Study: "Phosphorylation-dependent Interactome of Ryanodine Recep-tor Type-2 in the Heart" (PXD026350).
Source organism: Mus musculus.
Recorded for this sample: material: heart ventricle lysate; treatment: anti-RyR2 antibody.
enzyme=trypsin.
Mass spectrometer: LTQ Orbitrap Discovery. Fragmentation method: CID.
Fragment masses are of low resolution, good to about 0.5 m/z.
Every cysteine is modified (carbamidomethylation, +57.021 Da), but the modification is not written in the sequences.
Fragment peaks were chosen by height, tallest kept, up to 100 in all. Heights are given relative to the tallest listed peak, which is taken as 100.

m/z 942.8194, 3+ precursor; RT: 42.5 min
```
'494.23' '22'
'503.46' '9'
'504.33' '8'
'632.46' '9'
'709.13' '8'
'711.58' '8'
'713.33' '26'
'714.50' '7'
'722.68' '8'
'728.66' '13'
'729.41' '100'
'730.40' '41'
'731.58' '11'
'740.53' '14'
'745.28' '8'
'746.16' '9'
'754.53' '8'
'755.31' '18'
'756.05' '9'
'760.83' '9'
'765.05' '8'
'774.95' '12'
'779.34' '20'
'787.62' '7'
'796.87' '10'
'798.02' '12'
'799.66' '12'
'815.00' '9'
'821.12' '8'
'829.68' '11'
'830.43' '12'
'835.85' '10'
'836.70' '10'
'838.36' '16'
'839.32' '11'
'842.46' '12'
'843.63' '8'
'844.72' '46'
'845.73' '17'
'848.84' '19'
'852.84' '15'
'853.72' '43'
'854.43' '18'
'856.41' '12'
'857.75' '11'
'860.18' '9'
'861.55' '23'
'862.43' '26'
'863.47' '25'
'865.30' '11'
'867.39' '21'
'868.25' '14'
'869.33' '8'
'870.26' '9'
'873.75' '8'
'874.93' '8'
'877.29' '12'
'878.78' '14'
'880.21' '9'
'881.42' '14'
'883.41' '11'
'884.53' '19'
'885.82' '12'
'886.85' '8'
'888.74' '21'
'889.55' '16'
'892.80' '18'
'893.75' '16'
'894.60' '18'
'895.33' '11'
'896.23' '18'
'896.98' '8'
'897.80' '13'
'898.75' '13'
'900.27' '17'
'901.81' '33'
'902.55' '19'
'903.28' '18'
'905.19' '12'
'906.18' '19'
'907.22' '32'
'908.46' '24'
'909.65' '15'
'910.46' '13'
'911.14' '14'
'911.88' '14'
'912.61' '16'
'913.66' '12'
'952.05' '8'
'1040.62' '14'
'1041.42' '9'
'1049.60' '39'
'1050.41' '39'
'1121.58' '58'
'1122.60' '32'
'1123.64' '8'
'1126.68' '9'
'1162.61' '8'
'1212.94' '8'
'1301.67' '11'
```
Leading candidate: LIPHNPNAGLSDLM[+15.9949]TN[+0.9840]PVPVPEVQEK
Probability: 35%
Other possibilities: LIPHNPN[+0.9840]AGLSDLM[+15.9949]TNPVPVPEVQEK 20%; LIPHN[+0.9840]PNAGLSDLM[+15.9949]TNPVPVPEVQEK 10%
Annotated peaks for the first candidate:
503.46,y4
632.46,y5
729.41,y6
730.40,y6 iso1
745.28,b14++
799.66,y14++
853.72,b16++
901.81,b17++
1049.60,b20++
1121.58,y10
1122.60,y10 iso1
1126.68,y21++
1162.61,b22++